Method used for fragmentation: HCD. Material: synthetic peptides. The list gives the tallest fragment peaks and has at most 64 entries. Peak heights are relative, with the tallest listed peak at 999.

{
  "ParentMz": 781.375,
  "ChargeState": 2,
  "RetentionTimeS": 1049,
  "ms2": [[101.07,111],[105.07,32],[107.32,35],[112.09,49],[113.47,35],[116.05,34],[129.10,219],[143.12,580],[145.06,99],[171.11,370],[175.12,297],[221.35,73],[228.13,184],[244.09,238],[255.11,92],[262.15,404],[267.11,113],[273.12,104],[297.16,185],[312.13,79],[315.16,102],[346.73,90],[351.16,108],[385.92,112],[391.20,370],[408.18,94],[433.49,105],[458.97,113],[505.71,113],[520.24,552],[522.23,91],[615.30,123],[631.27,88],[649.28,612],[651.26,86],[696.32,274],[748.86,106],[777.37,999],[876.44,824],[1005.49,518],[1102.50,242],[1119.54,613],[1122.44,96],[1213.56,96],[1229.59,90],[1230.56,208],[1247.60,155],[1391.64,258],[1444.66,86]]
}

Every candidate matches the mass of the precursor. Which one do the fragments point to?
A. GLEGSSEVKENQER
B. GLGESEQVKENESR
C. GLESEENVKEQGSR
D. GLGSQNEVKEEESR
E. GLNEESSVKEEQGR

The answer is D.

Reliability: 0.99
Annotation:
mz,ion
175.12,y1+
262.15,y2+
391.20,y3+
520.24,y4+
649.28,y5+
777.37,y6+
876.44,y7+
1005.49,y8+
1119.54,y9+
1247.60,y10+
1391.64,y12+
696.32,y12++
171.11,b2+
228.13,b3+
315.16,b4+
631.27,y5-H2O+
1102.50,y9-NH3+
1229.59,y10-H2O+
1230.56,y10-NH3+
615.30,y10-H2O++
297.16,b4-H2O+
143.12,a2+
145.06,internal GS
244.09,internal NE
255.11,internal GSQ-H2O
273.12,internal GSQ
101.07,Q immonium
112.09,R-NH3 immonium